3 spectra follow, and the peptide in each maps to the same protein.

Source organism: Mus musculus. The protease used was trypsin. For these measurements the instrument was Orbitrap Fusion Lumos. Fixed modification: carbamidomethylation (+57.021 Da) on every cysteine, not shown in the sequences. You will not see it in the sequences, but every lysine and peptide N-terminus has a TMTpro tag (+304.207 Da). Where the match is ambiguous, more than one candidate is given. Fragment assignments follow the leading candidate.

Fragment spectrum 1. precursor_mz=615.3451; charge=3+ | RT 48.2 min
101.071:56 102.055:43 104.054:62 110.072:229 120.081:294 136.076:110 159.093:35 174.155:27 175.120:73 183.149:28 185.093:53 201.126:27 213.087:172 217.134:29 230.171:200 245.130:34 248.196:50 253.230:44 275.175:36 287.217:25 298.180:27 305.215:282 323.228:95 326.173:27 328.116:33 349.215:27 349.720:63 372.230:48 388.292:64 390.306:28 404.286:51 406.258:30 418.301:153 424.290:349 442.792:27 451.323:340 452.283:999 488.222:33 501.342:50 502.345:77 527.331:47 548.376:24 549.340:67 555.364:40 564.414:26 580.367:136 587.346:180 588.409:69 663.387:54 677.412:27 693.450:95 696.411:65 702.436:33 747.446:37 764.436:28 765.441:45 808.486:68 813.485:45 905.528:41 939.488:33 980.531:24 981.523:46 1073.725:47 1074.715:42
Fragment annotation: [(451.323, "y1 +K"), (580.367, "y2 +E"), (693.450, "y3 +L"), (808.486, "y4 +D"), (905.528, "y5 +P"), (452.283, "b1 +F"), (549.340, "b2 +P"), (696.411, "b3 +F"), (939.488, "b5 +QD"), (424.290, "a1"), (185.093, "int. DP-CO"), (213.087, "int. DP"), (217.134, "int. PF-CO"), (245.130, "int. PF"), (326.173, "int. PDL"), (328.116, "int. DPD"), (101.071, "Imm-Q"), (102.055, "Imm-E"), (120.081, "Imm-F"), (305.215, "intact tag")]
Possible identities:
1) FPFQDPDLEK | 0.99

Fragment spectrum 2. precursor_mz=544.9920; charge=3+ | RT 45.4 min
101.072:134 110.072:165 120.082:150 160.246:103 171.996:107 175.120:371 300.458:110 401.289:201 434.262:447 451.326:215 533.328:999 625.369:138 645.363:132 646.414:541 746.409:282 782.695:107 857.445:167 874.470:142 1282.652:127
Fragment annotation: [(175.120, "y1 +R"), (401.289, "y3 +II"), (645.363, "y5 +ED"), (746.409, "y6 +T"), (874.470, "y7 +Q"), (434.262, "b1 +E"), (533.328, "b2 +V"), (646.414, "b3 +I"), (857.445, "y7-NH3"), (101.072, "Imm-Q")]
Possible identities:
1) EVIIQTEDIIR | 0.99

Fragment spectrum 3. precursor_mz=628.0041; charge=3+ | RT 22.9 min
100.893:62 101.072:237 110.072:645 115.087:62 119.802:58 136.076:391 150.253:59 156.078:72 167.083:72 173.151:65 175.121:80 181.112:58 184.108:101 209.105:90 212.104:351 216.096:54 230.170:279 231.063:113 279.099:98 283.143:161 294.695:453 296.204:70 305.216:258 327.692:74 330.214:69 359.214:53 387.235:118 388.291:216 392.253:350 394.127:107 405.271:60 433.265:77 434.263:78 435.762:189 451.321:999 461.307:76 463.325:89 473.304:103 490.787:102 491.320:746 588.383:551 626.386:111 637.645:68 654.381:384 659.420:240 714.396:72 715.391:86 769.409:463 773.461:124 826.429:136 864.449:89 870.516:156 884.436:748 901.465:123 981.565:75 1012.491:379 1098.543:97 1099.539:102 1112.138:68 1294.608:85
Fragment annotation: [(451.321, "y1 +K"), (588.383, "y2 +H"), (294.695, "y2++"), (659.420, "y3 +A"), (330.214, "y3++"), (773.461, "y4 +N"), (387.235, "y4++"), (870.516, "y5 +P"), (435.762, "y5++"), (392.253, "b1 +S"), (491.320, "b2 +V"), (654.381, "b3 +Y"), (769.409, "b4 +D"), (884.436, "b5 +D"), (1012.491, "b6 +Q"), (473.304, "b2-H2O"), (463.325, "a2"), (626.386, "a3"), (184.108, "int. PN-CO"), (209.105, "int. AH"), (212.104, "int. PN"), (231.063, "int. DD"), (279.099, "int. YD"), (283.143, "int. PNA"), (394.127, "int. YDD"), (101.072, "Imm-Q"), (110.072, "Imm-H"), (136.076, "Imm-Y"), (305.216, "intact tag")]
Possible identities:
1) SVYDDQPNAHK | 0.99

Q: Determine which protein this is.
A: Exocyst complex component 6 (Exoc6, Q8R313).

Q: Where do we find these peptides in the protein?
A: SVYDDQPNAHK (35-45), EVIIQTEDIIR (105-115), FPFQDPDLEK (461-470).

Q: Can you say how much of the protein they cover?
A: The coverage comes to 32 of 802 residues, or 4%.